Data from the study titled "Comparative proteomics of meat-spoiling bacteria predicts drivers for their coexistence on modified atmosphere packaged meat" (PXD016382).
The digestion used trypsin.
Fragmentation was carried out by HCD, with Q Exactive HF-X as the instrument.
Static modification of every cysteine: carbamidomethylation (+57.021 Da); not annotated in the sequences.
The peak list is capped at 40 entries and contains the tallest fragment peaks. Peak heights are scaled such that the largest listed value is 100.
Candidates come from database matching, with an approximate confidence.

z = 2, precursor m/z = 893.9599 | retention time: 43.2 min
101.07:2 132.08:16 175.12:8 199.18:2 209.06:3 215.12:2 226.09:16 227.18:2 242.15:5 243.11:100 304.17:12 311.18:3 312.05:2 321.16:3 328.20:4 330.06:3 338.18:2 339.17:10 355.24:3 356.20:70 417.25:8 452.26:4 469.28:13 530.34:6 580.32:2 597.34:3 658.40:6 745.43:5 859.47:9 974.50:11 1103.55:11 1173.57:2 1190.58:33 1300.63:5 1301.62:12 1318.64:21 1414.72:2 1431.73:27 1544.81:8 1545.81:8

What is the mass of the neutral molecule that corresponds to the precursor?
1785.905 Da, where the mass equals 2 times (m/z − 1.00728).

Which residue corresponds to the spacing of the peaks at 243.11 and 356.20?
The residue matching the gap of 113.09 is leucine or isoleucine (L/I), residue mass 113.08.

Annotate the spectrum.
175.12: y1 | 304.17: y2 | 417.25: y3 | 530.34: y4 | 658.40: y6 | 745.43: y7 | 859.47: y8 | 974.50: y9 | 1103.55: y10 | 1190.58: y11 | 1318.64: y12 | 1431.73: y13 | 1544.81: y14 | 243.11: b2 | 356.20: b3 | 469.28: b4 | 597.34: b5 | 1300.63: y12-H2O | 1301.62: y12-NH3 | 226.09: b2-NH3 | 338.18: b3-H2O | 339.17: b3-NH3 | 452.26: b4-NH3 | 580.32: b5-NH3 | 215.12: a2 | 328.20: a3 | 199.18: internal-IL-CO | 227.18: internal-IL | 242.15: internal-QI | 355.24: internal-QIL | 101.07: immonium Q | 1545.81: y14 isotope

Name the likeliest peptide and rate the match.
NQILQSEDNSGALIER - near certain, 99%